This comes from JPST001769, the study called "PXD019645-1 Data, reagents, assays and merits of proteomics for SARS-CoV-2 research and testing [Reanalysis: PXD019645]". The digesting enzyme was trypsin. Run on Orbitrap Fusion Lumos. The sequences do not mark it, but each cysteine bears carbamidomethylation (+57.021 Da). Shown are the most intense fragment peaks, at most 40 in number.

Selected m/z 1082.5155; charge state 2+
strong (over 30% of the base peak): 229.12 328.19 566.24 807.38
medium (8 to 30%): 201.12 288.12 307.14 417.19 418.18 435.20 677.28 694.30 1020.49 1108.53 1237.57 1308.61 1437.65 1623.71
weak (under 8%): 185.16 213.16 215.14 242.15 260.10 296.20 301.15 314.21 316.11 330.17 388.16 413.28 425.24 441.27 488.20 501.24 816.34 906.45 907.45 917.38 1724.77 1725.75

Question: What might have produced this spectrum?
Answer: VEVITGEEAESNVLQMQCK
Probability correct: 99%
Close rivals: none found

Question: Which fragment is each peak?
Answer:
185.16 VI-CO internal
201.12 a2+
213.16 VI internal
215.14 IT internal
229.12 b2+
242.15 LQ internal
296.20 VIT-H2O internal
301.15 SNV internal
307.14 y2+
314.21 VIT internal
316.11 GEE internal
328.19 b3+
413.28 a4+
417.19 y3-H2O+
418.18 y3-NH3+
435.20 y3+
441.27 b4+
566.24 y4+
677.28 y5-NH3+
694.30 y5+
807.38 y6+
906.45 y7+
1020.49 y8+

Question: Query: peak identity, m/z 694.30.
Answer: It is y5+ at m/z 694.30: the last 5 residues (QMQCK), charge 1+.

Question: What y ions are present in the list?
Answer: y2, y3, y4, y5, y6, y7 and y8.

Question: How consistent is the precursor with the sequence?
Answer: Compared with the calculated m/z (1082.5167), the error amounts to -1.1 ppm.

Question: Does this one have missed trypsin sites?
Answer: Missed cleavages: none.